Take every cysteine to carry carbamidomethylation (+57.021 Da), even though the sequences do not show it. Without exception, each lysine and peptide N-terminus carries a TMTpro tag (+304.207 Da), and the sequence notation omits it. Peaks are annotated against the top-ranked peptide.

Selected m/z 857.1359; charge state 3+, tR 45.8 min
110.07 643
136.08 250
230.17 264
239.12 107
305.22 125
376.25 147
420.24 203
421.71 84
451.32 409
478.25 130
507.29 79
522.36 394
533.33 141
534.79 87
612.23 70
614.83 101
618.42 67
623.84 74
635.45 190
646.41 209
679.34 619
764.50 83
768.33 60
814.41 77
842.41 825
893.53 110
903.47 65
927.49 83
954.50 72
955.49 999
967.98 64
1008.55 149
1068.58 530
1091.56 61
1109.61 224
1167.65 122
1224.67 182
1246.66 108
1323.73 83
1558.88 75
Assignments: immonium H (110.07), immonium Y (136.08), int HT (239.12), whole tag (305.22), b1 (376.25), y1 (451.32), b2 (507.29), y2 (522.36), y8-H2O++ (614.83), y3-NH3 (618.42), y8++ (623.84), y3 (635.45), b4 (679.34), y4 (764.50), a5 (814.41), b5 (842.41), y5 (893.53), b14++ (903.47), b6 (955.49), b15++ (967.98), y6 (1008.55), b7 (1068.58), y7 (1109.61), b8 (1167.65), b9 (1224.67), y8 (1246.66), b10 (1323.73)
Best hit: AMGDYLIVGVHTDEEIAK (0.99)
Modifications: only the fixed ones | Formula: C102[13C]14H187N23[15N]4O35S | Monoisotopic mass: 2568.3755 Da | Matched intensity: 82% | Bonds covered: 16 of 17 | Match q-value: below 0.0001 | Residues the ladder does not order: G3-D4

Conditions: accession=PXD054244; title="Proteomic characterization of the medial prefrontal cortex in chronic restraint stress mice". Species sampled: Mus musculus. Sample details: material: medial prefrontal cortex. Proteins were proteolysed with trypsin. MS instrument: Orbitrap Fusion Lumos.